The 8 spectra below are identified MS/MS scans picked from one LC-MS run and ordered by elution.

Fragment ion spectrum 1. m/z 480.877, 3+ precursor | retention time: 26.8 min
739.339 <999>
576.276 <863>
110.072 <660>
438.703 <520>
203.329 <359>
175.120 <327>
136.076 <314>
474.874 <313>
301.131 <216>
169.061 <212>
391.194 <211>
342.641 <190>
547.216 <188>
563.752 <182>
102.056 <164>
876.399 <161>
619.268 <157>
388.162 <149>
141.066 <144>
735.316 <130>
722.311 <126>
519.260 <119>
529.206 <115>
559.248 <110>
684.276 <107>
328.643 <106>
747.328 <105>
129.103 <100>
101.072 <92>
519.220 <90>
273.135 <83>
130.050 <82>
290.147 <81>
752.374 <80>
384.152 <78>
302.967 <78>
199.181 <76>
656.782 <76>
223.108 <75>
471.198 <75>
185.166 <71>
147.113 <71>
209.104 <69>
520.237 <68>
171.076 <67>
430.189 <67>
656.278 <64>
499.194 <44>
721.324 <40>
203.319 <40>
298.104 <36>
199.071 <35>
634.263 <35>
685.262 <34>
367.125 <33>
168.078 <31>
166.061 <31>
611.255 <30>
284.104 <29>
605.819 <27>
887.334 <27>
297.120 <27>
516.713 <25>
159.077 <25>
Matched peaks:
- 101.072: a1
- 110.072: H immonium
- 136.076: Y immonium
- 168.078: b2-18
- 169.061: b2-17
- 175.120: y1
- 273.135: int(YH-28)
- 290.147: y2
- 297.120: b3-18
- 298.104: b3-17
- 301.131: int(YH)
- 342.641: b6-18^2
- 384.152: b4-18
- 388.162: int(SYH)
- 391.194: y3
- 430.189: y7-17^2
- 438.703: y7^2
- 474.874: parent-18^3
- 516.713: b9-18^2
- 520.237: y8^2
- 547.216: b5-18
- 559.248: y5-17
- 563.752: y9^2
- 576.276: y5
- 619.268: y10-18^2
- 656.782: y11^2
- 684.276: b6-18
- 685.262: b6-17
- 721.324: y6-18
- 722.311: y6-17
- 739.339: y6
- 876.399: y7
Candidate peptides:
  QGQ(+0.98)SYHYGQTDR (confidence 95%)
Molecular formula: C60H85N19O23
Protein: Repetin (RPTN, Q6XPR3)
Location: 565-576
Order not shown by the fragments: G2-Q3, G8-Q9

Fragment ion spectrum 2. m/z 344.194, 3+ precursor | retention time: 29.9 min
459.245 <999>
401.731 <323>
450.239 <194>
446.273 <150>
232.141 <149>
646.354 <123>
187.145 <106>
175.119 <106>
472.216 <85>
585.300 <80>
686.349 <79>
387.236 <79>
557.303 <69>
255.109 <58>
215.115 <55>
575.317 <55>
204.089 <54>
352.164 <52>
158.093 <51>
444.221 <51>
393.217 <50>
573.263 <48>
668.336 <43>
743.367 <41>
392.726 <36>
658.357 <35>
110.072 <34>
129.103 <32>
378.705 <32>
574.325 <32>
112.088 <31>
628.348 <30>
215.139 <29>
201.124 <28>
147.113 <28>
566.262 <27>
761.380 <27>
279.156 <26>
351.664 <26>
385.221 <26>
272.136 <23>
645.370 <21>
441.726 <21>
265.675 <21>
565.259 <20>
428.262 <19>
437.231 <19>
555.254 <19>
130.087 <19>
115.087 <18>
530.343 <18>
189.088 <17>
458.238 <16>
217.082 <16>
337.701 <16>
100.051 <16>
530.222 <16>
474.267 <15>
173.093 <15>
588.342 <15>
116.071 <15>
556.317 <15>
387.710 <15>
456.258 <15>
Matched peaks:
- 112.088: R-17 immonium
- 158.093: y1-17
- 175.119: y1
- 187.145: int(TL-28)
- 201.124: a2
- 215.115: y2-17
- 215.139: int(TL)
- 232.141: y2
- 272.136: int(DR)
- 279.156: y5-18^2
- 385.221: b3
- 392.726: y7-18^2
- 393.217: y7-17^2
- 401.731: y7^2
- 428.262: y4-18
- 446.273: y4
- 450.239: y8-18^2
- 456.258: b4
- 458.238: int(RAET)
- 459.245: y8^2
- 472.216: int(DRAE)
- 557.303: y5-18
- 575.317: y5
- 585.300: b5
- 628.348: y6-18
- 646.354: y6
- 658.357: a6
- 668.336: b6-18
- 686.349: b6
Candidate peptides:
  IDRAETLGR (confidence 99%)
Molecular formula: C42H75N15O15
Protein: Envoplakin (EVPL, Q92817)
Location: 1564-1572
Order not shown by the fragments: none

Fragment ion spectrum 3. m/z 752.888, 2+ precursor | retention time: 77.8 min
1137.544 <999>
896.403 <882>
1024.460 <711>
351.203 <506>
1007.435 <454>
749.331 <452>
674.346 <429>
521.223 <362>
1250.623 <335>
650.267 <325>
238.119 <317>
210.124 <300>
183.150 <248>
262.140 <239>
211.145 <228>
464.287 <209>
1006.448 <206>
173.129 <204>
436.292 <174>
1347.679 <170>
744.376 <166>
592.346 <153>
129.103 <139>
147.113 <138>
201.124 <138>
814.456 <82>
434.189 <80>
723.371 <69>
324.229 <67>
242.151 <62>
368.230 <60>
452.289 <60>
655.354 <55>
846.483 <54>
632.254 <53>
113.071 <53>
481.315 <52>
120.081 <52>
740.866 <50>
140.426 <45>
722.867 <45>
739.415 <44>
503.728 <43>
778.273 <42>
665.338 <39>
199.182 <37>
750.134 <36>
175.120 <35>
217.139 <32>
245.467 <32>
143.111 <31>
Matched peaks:
- 120.081: F immonium
- 129.103: y1-18
- 147.113: y1
- 183.150: int(PI-28)
- 211.145: int(PI)
- 238.119: b2-17
- 242.151: int(IQ)
- 262.140: y2
- 324.229: int(PII)
- 351.203: b3-17
- 368.230: b3
- 434.189: y4
- 452.289: int(PIIQ)
- 464.287: b4-17
- 481.315: b4
- 503.728: y9-18^2
- 521.223: y5
- 592.346: b5-17
- 632.254: y6-18
- 650.267: y6
- 665.338: y12-18^2
- 674.346: y12^2
- 739.415: b6-17
- 744.376: parent-17^2
- 749.331: y7
- 896.403: y8
- 1006.448: y9-18
- 1007.435: y9-17
- 1024.460: y9
- 1137.544: y10
- 1250.623: y11
- 1347.679: y12
Candidate peptides:
  R(+0.98)PIIQFVESGDDK (confidence 99%)
Molecular formula: C66H105N17O23
Protein: Tripartite motif-containing protein 29 (TRIM29, Q14134)
Location: 77-89
Order not shown by the fragments: G10-D11

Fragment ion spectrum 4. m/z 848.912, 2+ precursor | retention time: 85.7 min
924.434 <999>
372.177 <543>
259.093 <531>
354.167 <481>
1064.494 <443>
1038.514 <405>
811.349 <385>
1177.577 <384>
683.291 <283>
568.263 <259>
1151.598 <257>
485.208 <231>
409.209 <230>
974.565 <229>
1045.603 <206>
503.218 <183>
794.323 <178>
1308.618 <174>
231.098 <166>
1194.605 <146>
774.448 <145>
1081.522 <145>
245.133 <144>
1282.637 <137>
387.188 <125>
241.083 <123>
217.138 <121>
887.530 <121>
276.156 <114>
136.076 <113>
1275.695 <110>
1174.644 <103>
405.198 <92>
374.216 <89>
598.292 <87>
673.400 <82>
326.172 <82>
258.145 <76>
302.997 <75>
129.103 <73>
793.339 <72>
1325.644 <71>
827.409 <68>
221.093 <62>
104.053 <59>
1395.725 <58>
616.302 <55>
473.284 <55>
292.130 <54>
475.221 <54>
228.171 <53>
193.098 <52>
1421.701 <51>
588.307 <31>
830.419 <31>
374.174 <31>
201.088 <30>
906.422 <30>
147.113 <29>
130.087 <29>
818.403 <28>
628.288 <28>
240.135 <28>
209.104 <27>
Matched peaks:
- 104.053: M immonium
- 129.103: y1-18
- 130.087: y1-17
- 136.076: Y immonium
- 147.113: y1
- 217.138: int(LM-28)
- 231.098: a2
- 241.083: b2-18
- 245.133: int(LM)
- 258.145: y2-18
- 259.093: b2
- 276.156: y2
- 354.167: b3-18
- 372.177: b3
- 374.174: int(ELM)
- 387.188: y3-18
- 405.198: y3
- 475.221: a4
- 485.208: b4-18
- 503.218: b4
- 568.263: y4
- 588.307: a5
- 598.292: b5-18
- 616.302: b5
- 683.291: y5
- 793.339: y6-18
- 794.323: y6-17
- 811.349: y6
- 906.422: y7-18
- 924.434: y7
- 1064.494: y8-17
- 1081.522: y8
- 1177.577: y9-17
- 1194.605: y9
- 1308.618: y10-17
- 1325.644: y10
- 1421.701: y11-17
Candidate peptides:
  EELMLR(+0.98)LQDYEEK (confidence 99%)
Molecular formula: C73H117N17O27S
Protein: Ezrin (EZR, P15311)
Location: 345-357
Order not shown by the fragments: none

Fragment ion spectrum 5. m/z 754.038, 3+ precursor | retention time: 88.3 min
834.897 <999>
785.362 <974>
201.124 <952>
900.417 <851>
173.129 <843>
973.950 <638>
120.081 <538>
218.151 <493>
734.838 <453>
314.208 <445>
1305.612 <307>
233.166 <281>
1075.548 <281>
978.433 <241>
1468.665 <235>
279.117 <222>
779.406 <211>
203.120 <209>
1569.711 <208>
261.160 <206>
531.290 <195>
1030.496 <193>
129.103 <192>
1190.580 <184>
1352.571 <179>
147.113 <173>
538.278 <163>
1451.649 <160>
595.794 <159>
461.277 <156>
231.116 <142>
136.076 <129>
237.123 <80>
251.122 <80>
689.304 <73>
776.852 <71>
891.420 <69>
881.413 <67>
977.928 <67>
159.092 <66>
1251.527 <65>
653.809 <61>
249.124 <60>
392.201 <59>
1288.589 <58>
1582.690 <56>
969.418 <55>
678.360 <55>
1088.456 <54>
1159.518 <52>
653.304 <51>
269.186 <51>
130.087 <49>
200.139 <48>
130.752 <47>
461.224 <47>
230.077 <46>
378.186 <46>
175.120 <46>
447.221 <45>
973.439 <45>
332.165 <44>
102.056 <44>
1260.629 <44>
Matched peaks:
- 120.081: F immonium
- 129.103: y1-18
- 130.087: y1-17
- 136.076: Y immonium
- 147.113: y1
- 173.129: a2
- 200.139: y2-18
- 201.124: b2
- 203.120: int(MV-28)
- 218.151: y2
- 230.077: int(ND)
- 231.116: int(MV)
- 233.166: int(LF-28)
- 251.122: int(FM-28)
- 261.160: int(LF)
- 279.117: int(FM)
- 314.208: b3
- 332.165: int(MVT)
- 378.186: int(FMV)
- 392.201: int(LFM)
- 447.221: y4
- 461.277: b4
- 538.278: y10^2
- 595.794: y11^2
- 653.304: y12^2
- 653.809: y12^2+i
- 734.838: y13^2
- 776.852: y14-17^2
- 785.362: y14^2
- 834.897: y15^2
- 891.420: y16-18^2
- 900.417: y16^2
- 973.950: y17^2
- 1030.496: y18^2
- 1075.548: y10
- 1190.580: y11
- 1288.589: y12-17
- 1305.612: y12
- 1451.649: y13-17
- 1468.665: y13
- 1569.711: y14
Candidate peptides:
  SLLFMVTYDDGSTRLNNDAK (confidence 99%)
Molecular formula: C97H154N26O34S
Protein: Protein FAM3B (FAM3B, P58499)
Location: 149-168
Order not shown by the fragments: S1-L2, G11-N16, N17-D18

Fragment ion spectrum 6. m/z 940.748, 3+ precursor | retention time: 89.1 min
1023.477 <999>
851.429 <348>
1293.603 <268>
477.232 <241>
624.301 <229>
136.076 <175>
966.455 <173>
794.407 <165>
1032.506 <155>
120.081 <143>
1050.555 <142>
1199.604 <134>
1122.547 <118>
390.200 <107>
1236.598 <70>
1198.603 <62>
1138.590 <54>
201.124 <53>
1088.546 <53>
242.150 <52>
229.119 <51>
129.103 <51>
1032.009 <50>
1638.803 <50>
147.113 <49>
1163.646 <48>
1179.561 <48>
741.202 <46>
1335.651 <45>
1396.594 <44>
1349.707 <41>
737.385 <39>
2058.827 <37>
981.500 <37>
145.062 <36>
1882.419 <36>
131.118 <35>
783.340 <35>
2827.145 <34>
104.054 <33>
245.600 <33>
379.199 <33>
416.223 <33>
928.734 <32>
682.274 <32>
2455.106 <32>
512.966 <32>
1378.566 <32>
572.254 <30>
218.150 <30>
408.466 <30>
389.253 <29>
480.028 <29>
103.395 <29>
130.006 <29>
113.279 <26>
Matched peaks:
- 104.054: M immonium
- 120.081: F immonium
- 129.103: y1-18
- 136.076: Y immonium
- 145.062: int(SG)
- 147.113: y1
- 390.200: y4
- 477.232: y5
- 624.301: y6
- 737.385: y7
- 794.407: y8
- 851.429: y9
- 966.455: y10
- 1023.477: y11
- 1122.547: y12
- 1179.561: y13
- 1236.598: y14
- 1293.603: y15
- 1378.566: b15-18
- 1396.594: b15
Candidate peptides:
  FSSGATGGFYSYGGGMGGGVGDGGLFSGGEK (confidence 90%)
Molecular formula: C123H174N32O43S
Protein: Keratin, type I cytoskeletal 24 (KRT24, Q2M2I5)
Location: 111-141
Order not shown by the fragments: F1-G15, G28-E30

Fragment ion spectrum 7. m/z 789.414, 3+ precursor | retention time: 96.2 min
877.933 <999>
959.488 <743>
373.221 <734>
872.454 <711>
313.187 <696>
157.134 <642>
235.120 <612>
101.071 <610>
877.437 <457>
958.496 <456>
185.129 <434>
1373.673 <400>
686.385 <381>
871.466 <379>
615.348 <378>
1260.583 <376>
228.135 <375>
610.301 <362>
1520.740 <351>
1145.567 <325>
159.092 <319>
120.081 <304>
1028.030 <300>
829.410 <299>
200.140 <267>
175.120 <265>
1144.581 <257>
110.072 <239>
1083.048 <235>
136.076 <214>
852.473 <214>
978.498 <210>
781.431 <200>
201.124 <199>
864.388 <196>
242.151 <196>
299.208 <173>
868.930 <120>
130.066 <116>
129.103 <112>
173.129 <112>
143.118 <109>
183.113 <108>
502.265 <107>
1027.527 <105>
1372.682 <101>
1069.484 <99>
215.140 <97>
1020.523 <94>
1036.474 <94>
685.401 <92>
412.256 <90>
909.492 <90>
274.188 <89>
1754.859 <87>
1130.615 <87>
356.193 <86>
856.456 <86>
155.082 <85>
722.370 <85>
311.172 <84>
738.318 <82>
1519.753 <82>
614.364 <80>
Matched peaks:
- 101.071: Q immonium
- 110.072: H immonium
- 120.081: F immonium
- 157.134: a2
- 159.092: W immonium
- 173.129: int(VT-28)
- 175.120: y1
- 183.113: int(VT-18)
- 185.129: b2
- 200.140: int(QV-28)
- 201.124: int(VT)
- 228.135: int(QV)
- 235.120: int(PH)
- 242.151: int(LQ)
- 313.187: b3
- 356.193: y3-17
- 373.221: y3
- 412.256: b4
- 502.265: y4
- 610.301: int(PHFLD)
- 615.348: y5
- 686.385: y6
- 829.410: y14^2
- 868.930: y15-18^2
- 872.454: y8
- 877.933: y15^2
- 959.488: y9
- 1027.527: y18^2
- 1083.048: y19-17^2
- 1145.567: y10
- 1260.583: y11
- 1373.673: y12
- 1520.740: y13
- 1754.859: y15
Candidate peptides:
  ALQVTVPHFLDWSGEALQ(+0.98)PTR (confidence 99%)
Molecular formula: C108H164N28O32
Protein: BPI fold-containing family B member 2 (BPIFB2, Q8N4F0)
Location: 48-68
Order not shown by the fragments: A1-L2, T5-V6, G14-E15, P19-T20

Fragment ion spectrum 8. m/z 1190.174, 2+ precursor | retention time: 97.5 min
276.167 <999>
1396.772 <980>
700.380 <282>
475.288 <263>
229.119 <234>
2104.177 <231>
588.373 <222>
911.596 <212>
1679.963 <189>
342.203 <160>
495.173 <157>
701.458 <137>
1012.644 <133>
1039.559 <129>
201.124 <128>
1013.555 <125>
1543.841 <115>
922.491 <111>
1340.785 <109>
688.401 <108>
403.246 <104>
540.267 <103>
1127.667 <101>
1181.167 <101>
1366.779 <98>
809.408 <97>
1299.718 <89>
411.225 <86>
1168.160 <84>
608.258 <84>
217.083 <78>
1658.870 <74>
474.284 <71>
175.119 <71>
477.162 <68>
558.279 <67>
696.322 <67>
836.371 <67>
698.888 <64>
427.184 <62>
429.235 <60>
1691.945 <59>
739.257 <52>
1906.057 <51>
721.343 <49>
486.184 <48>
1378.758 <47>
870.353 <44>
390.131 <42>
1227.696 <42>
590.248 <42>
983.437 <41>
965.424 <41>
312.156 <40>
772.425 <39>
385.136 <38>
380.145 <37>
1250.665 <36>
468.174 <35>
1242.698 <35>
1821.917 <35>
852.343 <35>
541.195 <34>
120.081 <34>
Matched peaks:
- 120.081: F immonium
- 175.119: y1
- 276.167: y2
- 342.203: int(VEL)
- 403.246: b3
- 474.284: b4
- 688.401: y6
- 700.380: b6
- 1039.559: b9
- 1181.167: parent-18^2
- 1227.696: y11
- 1340.785: y12
- 1366.779: b12
- 1679.963: y15
- 1691.945: b15
- 1906.057: y17
- 2104.177: b19
Candidate peptides:
  VFRAPEPLELTLPVELLADTR (confidence 90%)
Molecular formula: C109H179N27O32
Protein: BPI fold-containing family B member 2 (BPIFB2, Q8N4F0)
Location: 101-121
Order not shown by the fragments: V1-R3, P5-E6, P7-E9, T11-L12, P13-E15, L16-D19

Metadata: The biological material was derived from Homo sapiens. Experimental condition: material: saliva; clinical group: healthy. Proteolysis: trypsin. The peptide ions were fragmented by HCD.